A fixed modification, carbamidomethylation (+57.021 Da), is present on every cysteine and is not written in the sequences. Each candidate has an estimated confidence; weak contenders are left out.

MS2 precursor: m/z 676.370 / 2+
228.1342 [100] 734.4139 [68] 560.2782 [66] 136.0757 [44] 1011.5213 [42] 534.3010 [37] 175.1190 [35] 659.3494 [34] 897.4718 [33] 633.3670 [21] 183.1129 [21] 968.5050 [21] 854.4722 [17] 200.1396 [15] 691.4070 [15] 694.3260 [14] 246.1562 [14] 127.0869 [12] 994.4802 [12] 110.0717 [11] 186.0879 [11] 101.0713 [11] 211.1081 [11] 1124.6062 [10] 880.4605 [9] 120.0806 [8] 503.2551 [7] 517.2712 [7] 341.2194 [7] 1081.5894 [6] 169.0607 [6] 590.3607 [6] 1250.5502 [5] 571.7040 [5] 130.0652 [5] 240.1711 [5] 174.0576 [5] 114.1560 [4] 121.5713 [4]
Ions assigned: 175.1190 is y(1) +R, 534.3010 is y(4) +TSK(+43.01), 633.3670 is y(5) +V, 734.4139 is y(6) +T, 897.4718 is y(7) +Y, 1011.5213 is y(8) +N, 1124.6062 is y(9) +L, 228.1342 is b(2) +LN, 341.2194 is b(3) +L, 517.2712 is y(4)-NH3, 211.1081 is b(2)-NH3, 200.1396 is a(2), 136.0757 is imm(Y)
Hits:
- LNLNYTVTSK(+43.01)R (85%)
Mods: carbamylation on K10
Molecular formula: C58H98N18O19
Calculated monoisotopic mass: 1350.7256 Da
Explained intensity: 56%
Backbone bonds with an ion: 7 of 10
Species: Pseudomonas aeruginosa
Residues whose order the peaks leave open: L1-N2, T8-K10

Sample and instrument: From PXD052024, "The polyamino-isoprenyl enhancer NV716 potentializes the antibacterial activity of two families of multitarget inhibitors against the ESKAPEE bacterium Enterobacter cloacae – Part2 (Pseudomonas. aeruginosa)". Species of origin: Pseudomonas aeruginosa BWHPSA046. Experimental condition: strain: PAO1; material: total cell lysate; extract: streptavidin enrichment of desthiobiotin-clicked proteins. Digest: trypsin. Recorded on Q Exactive Plus. The software merged each recognised isotope cluster into one peak at charge 1.